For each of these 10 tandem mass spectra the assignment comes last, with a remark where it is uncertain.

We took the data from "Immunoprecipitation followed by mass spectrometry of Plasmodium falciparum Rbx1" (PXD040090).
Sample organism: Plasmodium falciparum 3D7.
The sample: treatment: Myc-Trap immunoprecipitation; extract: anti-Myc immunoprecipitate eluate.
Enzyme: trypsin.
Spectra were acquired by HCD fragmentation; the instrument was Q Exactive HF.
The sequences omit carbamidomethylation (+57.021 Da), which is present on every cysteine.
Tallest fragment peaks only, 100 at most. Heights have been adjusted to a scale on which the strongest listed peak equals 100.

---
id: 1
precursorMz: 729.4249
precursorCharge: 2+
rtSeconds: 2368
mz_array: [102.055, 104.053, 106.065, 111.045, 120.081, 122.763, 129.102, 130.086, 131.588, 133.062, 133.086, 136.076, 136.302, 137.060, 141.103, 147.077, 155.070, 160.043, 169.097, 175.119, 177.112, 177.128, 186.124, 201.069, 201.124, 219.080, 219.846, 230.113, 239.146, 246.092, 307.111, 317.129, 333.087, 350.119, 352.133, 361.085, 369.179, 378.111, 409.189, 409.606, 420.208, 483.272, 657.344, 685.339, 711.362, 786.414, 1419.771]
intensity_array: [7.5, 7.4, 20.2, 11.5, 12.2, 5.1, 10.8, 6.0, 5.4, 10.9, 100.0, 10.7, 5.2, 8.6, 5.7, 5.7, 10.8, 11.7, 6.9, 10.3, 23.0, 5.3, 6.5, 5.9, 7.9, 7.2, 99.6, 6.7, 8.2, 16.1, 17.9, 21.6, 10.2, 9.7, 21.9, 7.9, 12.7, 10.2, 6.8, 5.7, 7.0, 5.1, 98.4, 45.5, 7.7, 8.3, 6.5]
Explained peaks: nothing assigned
Match: not identified

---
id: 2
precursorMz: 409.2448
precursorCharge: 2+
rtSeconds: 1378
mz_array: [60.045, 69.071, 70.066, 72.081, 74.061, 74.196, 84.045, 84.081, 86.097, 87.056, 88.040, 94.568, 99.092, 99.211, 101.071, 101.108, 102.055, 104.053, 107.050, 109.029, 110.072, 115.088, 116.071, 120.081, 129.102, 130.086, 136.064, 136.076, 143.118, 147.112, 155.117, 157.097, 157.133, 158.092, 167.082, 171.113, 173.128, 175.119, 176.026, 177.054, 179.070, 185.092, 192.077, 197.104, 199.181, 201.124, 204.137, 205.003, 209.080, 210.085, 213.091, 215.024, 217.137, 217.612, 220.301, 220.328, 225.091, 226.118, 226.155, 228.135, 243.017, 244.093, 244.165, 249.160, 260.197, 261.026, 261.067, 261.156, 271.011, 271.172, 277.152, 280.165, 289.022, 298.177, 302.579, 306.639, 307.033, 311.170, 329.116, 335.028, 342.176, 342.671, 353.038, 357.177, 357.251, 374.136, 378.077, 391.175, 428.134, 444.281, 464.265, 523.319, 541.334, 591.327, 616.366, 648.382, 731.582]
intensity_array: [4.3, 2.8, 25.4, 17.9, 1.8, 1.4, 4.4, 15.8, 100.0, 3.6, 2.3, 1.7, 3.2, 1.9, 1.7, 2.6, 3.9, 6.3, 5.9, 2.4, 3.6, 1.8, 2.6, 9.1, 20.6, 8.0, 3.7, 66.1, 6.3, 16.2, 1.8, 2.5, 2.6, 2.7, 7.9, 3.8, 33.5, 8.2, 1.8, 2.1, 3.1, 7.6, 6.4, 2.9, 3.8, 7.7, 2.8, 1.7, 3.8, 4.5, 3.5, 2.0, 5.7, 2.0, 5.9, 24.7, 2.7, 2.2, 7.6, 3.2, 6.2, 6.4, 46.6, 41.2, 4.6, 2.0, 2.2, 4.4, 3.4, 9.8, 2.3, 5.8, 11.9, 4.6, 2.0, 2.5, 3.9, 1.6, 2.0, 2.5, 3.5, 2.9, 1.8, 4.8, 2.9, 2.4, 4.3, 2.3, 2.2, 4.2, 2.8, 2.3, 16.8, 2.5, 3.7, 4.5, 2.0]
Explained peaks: y1 147.112, y2 244.165, y3 357.251, y4 444.281, y5 541.334, y5^2 271.172, b2 277.152, y1-H2O 129.102, y1-NH3 130.086, y2-H2O 226.155, y5-H2O 523.319, a2 249.160, int(PS-CO) 157.097, int(PS-H2O) 167.082, int(SL-CO) 173.128, int(PS) 185.092, int(SL) 201.124, int(IPS-H2O) 280.165, int(IPS) 298.177, immonium S 60.045, immonium P 70.066, immonium K-NH3 84.081, immonium L/I 86.097, immonium K 101.108, immonium Y 136.076
Match: YIPSLPK, probability 0.65; alternatively something else, probability 0.35

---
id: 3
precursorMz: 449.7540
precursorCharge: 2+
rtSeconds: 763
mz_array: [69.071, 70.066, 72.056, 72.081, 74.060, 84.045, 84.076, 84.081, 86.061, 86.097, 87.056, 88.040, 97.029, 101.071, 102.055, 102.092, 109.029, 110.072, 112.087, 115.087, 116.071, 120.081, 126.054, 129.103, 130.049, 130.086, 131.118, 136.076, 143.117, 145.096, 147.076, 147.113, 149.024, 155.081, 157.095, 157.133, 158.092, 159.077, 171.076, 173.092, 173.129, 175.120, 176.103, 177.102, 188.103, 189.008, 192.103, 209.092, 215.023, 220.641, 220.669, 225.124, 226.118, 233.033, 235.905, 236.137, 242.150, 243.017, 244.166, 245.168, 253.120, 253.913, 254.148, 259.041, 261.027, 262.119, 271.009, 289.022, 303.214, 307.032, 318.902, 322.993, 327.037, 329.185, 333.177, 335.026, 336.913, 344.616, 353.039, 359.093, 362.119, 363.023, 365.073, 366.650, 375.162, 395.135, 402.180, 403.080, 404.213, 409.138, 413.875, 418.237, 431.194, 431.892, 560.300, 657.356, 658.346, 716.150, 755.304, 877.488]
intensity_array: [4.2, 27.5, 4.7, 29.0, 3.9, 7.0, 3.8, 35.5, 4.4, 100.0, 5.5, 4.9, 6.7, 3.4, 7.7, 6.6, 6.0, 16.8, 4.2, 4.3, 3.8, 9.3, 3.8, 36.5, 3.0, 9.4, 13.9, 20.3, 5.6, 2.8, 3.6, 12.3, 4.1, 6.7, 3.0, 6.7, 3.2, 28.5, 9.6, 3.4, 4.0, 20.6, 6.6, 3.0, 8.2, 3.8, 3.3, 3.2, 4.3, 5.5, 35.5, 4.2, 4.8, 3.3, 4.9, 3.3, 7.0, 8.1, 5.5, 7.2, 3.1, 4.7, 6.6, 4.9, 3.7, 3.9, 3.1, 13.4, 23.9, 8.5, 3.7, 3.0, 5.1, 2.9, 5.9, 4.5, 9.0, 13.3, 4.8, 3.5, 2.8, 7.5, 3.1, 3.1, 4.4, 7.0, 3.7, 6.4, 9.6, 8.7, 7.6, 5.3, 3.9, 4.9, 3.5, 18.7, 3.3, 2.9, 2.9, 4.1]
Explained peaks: nothing assigned
Match: none found

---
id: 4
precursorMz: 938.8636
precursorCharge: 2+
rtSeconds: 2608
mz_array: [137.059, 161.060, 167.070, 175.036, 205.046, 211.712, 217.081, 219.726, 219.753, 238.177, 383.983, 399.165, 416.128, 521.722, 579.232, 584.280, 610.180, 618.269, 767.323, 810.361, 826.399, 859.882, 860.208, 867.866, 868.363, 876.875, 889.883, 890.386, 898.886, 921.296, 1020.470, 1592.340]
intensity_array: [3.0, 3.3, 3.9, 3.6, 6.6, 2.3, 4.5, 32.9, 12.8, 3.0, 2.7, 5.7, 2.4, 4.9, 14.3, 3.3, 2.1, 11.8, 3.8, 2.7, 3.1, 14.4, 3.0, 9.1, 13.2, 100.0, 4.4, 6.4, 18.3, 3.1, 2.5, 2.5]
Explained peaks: nothing assigned
Match: no confident match

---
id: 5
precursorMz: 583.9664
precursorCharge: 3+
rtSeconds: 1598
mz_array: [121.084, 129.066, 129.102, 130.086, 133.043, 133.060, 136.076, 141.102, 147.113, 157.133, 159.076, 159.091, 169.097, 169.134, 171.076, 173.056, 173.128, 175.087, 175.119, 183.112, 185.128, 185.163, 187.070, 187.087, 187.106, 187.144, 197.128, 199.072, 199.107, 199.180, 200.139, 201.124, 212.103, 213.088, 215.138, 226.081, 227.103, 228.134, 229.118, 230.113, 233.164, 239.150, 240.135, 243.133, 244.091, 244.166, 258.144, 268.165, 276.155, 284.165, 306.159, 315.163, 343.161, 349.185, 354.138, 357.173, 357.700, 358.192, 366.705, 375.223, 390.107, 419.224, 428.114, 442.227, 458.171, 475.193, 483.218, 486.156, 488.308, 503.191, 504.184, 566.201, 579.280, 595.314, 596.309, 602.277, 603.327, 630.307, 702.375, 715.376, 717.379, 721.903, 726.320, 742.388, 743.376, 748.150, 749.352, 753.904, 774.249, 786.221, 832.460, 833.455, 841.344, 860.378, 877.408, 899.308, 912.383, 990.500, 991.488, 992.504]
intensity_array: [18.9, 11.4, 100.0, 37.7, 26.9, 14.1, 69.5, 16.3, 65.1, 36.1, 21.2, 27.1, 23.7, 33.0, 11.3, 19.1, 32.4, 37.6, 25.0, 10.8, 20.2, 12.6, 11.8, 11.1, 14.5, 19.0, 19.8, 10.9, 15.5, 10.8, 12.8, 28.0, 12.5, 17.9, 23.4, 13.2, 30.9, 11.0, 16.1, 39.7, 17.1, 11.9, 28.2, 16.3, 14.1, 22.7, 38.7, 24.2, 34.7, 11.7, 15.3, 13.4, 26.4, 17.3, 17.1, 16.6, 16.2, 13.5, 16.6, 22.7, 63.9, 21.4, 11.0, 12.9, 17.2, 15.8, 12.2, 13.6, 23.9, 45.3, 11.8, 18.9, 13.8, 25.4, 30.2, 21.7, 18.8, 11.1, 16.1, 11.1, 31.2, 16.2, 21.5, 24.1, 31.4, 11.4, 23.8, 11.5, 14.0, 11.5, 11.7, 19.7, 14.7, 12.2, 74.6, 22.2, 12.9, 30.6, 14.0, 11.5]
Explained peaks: y1 147.113, y2 276.155, y3 375.223, y4 488.308, y5 603.327, y6 717.379, y7 877.408, y8 990.500, y1-H2O 129.102, y1-NH3 130.086, y2-H2O 258.144, y7-NH3 860.378, b2-H2O 239.150, b2-NH3 240.135, b4-NH3 483.218, b5-H2O 595.314, b5-NH3 596.309, b6-H2O 742.388, b6-NH3 743.376, int(NDL) 343.161, int(CND) 390.107, int(NDLV) 442.227, int(ICND) 503.191, immonium C(cam) 133.043
Match: QKENLFICNDLVEK, probability 0.99
Modifications: only the fixed ones | Explained intensity: 37% | Protein: Mini-chromosome maintenance complex-binding protein, putative (PF3D7_1412100, Q8ILX3) | Position in protein: 105-118 | Residues whose order the peaks leave open: Q1-F6

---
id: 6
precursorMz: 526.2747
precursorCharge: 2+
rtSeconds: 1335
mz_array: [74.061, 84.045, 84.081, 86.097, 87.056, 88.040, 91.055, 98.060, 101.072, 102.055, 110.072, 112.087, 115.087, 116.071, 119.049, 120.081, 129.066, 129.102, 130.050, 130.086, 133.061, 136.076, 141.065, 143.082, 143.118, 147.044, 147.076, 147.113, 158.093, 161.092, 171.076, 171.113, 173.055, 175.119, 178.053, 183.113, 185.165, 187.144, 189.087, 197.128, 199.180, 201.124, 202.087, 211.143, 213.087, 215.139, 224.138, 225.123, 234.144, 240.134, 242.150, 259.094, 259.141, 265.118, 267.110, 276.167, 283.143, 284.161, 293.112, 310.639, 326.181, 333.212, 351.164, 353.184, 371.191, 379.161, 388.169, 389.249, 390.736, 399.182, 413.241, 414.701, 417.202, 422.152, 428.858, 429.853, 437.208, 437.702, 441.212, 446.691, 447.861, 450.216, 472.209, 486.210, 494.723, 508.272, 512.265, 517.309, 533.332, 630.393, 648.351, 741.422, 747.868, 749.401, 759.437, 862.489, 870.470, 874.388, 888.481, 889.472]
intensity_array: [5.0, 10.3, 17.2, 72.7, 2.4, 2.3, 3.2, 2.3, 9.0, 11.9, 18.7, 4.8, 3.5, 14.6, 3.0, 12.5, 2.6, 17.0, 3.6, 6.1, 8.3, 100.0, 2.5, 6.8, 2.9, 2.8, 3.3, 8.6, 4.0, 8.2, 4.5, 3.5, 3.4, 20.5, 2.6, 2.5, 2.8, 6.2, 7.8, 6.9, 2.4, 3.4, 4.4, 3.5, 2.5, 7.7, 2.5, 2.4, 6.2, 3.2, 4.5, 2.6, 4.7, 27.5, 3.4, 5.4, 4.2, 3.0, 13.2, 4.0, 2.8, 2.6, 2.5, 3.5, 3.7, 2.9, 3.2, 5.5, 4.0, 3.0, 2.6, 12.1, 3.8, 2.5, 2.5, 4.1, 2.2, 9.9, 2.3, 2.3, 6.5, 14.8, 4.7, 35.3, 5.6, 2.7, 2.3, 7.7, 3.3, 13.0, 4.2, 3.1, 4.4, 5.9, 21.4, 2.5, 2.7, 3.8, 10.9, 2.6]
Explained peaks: y1 147.113, y3 389.249, y4 517.309, y5 630.393, y6 759.437, b2 293.112, b3 422.152, y1-H2O 129.102, y1-NH3 130.086, y6-H2O 741.422, a1 102.055, a2 265.118, int(EIQ-H2O) 353.184, int(EIQ) 371.191, immonium E-H2O 84.045, immonium K-NH3 84.081, immonium L/I 86.097, immonium N 87.056, immonium Q 101.072, immonium Y 136.076
Match: EYEIQKNK, probability 0.40; alternatively YEEIQKNK, probability 0.20; alternatively something else, probability 0.40

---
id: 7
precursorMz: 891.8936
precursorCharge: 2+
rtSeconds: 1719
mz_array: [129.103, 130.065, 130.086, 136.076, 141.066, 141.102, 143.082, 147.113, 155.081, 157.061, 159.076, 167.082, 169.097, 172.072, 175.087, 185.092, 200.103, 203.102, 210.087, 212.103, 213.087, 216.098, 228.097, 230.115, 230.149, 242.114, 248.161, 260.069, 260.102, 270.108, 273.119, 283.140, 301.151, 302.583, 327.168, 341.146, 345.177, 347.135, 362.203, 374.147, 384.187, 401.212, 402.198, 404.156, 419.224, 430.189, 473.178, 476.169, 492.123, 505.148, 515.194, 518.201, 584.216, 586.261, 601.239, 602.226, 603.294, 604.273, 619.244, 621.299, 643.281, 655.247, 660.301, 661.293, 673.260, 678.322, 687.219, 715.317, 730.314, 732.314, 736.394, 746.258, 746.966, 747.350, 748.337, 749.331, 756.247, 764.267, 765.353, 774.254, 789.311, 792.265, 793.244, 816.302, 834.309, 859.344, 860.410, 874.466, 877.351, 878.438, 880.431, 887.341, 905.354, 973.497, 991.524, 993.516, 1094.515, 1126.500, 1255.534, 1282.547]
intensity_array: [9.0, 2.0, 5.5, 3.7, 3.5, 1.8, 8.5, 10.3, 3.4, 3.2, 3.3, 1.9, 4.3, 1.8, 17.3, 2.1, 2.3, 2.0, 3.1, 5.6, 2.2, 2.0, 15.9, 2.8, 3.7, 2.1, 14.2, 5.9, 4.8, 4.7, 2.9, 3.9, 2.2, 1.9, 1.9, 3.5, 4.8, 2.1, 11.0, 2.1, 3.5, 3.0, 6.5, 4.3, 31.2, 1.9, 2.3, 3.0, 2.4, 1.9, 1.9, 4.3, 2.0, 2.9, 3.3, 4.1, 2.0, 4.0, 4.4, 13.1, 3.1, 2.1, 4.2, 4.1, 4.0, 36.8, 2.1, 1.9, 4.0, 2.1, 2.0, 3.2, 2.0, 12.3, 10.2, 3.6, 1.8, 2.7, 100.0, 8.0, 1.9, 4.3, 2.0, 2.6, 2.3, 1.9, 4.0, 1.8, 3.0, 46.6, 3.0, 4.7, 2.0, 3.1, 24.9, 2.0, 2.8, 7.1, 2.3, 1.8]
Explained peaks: nothing assigned
Match: unassigned

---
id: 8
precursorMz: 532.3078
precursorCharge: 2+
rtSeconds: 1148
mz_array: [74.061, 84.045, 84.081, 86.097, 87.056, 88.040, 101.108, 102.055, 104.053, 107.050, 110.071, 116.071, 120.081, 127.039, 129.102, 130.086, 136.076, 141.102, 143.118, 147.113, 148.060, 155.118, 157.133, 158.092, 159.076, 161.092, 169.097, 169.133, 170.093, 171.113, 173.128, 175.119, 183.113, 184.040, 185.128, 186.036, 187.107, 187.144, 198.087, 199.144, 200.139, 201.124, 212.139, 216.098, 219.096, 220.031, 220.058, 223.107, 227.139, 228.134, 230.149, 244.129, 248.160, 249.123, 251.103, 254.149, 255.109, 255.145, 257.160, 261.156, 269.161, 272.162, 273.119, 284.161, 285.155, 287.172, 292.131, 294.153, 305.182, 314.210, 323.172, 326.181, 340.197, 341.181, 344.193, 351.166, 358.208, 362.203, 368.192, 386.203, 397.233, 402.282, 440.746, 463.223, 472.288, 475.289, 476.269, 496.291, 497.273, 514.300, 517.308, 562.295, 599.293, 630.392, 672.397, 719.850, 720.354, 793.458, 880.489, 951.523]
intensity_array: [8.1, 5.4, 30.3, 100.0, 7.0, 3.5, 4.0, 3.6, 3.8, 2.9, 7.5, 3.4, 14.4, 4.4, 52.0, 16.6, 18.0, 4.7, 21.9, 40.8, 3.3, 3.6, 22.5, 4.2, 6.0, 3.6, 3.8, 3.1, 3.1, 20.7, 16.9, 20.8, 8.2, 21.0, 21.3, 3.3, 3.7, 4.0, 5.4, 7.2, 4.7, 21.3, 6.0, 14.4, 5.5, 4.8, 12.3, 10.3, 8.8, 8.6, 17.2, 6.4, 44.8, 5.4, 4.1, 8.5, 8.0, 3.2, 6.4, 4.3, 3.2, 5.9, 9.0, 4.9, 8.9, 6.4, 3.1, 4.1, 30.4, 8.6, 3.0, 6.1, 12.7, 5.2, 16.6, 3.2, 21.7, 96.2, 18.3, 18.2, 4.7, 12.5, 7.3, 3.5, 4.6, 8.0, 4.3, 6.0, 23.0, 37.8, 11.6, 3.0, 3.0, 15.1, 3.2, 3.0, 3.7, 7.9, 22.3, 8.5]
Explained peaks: nothing assigned
Match: no peptide assigned

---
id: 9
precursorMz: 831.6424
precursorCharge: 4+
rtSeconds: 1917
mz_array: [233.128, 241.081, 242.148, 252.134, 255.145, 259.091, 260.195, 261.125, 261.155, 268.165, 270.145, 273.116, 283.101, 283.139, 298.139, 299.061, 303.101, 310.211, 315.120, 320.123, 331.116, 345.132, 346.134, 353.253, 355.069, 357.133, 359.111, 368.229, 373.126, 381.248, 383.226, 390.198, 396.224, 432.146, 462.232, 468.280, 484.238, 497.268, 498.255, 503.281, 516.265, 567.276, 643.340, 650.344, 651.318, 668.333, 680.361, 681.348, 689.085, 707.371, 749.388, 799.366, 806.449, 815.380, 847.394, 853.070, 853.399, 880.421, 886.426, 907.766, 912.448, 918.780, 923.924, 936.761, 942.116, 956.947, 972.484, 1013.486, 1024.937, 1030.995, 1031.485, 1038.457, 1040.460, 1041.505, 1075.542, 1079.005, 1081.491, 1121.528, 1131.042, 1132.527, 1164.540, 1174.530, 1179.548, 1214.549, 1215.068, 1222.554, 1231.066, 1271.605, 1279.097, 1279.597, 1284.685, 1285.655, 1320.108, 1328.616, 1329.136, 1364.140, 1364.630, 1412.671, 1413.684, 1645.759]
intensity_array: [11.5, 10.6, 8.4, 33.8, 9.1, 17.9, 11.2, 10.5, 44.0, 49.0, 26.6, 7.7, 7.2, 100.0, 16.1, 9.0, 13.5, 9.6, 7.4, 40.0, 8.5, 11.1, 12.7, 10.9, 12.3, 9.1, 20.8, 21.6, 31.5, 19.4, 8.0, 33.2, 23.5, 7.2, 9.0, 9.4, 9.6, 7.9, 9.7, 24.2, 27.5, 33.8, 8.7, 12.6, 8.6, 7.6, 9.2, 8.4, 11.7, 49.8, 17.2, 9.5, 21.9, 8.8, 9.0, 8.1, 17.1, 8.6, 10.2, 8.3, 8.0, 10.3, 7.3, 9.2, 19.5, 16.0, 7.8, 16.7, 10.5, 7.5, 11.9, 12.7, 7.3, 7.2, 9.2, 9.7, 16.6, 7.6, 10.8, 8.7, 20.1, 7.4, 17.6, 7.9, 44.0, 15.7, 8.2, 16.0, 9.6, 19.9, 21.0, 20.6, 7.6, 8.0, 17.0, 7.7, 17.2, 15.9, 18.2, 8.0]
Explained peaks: nothing assigned
Match: no confident match

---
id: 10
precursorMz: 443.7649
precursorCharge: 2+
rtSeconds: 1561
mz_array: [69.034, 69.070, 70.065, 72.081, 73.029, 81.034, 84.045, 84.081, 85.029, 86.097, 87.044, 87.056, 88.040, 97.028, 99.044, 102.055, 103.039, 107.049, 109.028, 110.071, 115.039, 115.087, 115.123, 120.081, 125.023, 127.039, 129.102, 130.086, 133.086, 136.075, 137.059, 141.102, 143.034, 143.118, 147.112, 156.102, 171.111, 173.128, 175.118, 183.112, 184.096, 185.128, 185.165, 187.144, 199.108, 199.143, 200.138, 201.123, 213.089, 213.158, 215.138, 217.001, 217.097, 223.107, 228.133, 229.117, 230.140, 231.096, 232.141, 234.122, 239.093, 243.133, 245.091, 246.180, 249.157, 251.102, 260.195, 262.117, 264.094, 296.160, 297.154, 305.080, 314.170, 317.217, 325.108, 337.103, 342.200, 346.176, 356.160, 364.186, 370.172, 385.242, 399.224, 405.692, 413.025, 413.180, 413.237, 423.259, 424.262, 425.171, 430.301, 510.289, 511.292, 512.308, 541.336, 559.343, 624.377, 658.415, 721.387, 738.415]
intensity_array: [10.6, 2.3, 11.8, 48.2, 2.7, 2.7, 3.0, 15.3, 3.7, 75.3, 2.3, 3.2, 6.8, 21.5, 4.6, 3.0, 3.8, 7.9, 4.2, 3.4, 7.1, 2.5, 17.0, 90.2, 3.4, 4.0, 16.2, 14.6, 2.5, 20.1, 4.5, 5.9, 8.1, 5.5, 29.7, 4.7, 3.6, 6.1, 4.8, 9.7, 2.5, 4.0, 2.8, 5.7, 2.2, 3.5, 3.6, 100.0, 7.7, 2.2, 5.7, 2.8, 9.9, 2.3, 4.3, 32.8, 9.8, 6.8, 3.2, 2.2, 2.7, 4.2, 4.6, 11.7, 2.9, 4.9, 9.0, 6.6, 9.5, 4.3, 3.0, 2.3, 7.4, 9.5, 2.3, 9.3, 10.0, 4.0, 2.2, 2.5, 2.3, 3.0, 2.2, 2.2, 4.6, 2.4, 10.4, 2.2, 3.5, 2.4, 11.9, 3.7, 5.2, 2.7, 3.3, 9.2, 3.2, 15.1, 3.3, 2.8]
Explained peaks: y1 147.112, y2 246.180, y3 317.217, y4 430.301, y5 559.343, y6 658.415, b2 229.117, y1-H2O 129.102, y1-NH3 130.086, y5-H2O 541.336, a1 88.040, a2 201.123, int(AV-CO) 143.118, int(AV) 171.111, int(IA) 185.128, int(LV-CO) 185.165, int(LV) 213.158, int(EI-CO) 215.138, int(EI) 243.133, int(EIA-H2O) 296.160, int(EIA) 314.170, int(LVE) 342.200, int(VEIA) 413.237, immonium V 72.081, immonium E-H2O 84.045, immonium K-NH3 84.081, immonium L/I 86.097, immonium E 102.055
Match: DLVEIAVK, probability 0.90
Modifications: none | Explained intensity: 51% | Protein: ATP-dependent protease ATPase subunit ClpY (PF3D7_0907400, Q8I377) | Position in protein: 583-590 | Residues whose order the peaks leave open: D1-L2